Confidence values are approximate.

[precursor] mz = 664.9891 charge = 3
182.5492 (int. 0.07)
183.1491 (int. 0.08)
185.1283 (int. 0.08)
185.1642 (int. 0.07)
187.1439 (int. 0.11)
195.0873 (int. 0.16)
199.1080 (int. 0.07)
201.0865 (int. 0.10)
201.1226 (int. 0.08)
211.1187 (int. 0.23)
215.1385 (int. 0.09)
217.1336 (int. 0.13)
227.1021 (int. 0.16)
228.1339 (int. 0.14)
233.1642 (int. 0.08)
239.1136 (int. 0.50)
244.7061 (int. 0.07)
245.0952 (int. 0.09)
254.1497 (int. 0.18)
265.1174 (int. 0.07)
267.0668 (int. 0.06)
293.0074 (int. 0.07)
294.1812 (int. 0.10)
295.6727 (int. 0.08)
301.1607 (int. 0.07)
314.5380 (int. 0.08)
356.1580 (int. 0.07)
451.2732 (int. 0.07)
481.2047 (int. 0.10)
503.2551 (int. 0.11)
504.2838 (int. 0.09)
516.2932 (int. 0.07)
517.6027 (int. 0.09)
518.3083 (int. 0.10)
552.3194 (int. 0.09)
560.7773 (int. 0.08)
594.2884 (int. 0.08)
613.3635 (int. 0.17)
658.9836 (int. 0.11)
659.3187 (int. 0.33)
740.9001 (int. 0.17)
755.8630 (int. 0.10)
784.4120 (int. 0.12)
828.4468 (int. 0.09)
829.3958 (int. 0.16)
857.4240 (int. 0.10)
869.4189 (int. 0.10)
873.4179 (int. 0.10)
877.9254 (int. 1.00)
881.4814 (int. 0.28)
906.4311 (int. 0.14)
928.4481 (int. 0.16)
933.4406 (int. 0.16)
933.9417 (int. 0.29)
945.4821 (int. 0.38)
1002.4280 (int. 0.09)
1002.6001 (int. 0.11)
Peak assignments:
- 873.42: y6
- 755.86: y11^2
- 829.40: y12^2
- 877.93: y13^2
- 928.45: y14^2
- 239.11: b2
- 869.42: y13-17^2
- 211.12: a2
- 658.98: precursor-18^3
Proposed peptides:
#1 HTPFFNGYRP[Oxidation]QFYFR: 0.35
Neutral mass: 1991.945 Da

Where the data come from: The sample analysed here came from Chlorobaculum tepidum TLS. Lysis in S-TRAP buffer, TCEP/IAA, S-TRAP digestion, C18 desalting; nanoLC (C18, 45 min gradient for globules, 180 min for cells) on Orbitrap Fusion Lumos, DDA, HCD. Sample conditions: material: whole cell lysate; time: 40 hours post incubation. Protein cleavage by trypsin. The spectra were recorded with HCD fragmentation.